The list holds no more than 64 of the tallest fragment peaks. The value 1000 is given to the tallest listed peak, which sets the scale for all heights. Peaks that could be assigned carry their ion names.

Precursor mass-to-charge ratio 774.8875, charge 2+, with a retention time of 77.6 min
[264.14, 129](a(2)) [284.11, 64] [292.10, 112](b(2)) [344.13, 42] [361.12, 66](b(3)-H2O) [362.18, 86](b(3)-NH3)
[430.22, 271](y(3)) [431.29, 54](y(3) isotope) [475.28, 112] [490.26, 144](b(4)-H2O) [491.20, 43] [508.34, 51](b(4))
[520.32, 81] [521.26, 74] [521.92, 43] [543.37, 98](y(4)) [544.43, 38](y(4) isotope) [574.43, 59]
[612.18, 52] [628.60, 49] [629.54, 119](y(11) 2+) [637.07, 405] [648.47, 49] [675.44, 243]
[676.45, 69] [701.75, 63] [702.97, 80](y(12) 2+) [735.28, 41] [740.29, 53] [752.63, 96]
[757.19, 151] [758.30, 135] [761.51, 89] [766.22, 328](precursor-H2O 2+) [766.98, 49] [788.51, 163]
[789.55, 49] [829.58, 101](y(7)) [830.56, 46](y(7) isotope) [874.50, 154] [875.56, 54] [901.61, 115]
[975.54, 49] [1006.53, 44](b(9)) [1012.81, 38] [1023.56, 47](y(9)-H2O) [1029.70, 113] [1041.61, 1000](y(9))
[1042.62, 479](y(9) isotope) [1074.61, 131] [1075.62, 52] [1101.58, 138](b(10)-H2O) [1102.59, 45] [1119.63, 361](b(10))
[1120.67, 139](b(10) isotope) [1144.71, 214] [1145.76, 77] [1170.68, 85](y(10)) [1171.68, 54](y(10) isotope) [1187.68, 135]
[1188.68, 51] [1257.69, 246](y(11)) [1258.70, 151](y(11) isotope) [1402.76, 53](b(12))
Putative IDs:
1. (+57.02)-SFSEPDASKLPWK, moderate, 75%
Neutral mass: 1547.760 Da

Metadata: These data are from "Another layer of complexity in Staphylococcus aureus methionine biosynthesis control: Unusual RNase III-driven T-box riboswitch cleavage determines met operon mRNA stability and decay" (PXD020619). Organism of origin: Staphylococcus aureus subsp. aureus str. Newman. Sample details: strain: Newman; material: cells; medium: chemically defined medium without methionine; treatment: methionine addition after methionine deprivation; dose: 10 mM methionine; time: 240 min after methionine addition; method: Orbitrap Elite, label-free. Protein cleavage by trypsin. Ions fragmented via CID. Fragments were measured at unit resolution, so match them within 0.5 m/z.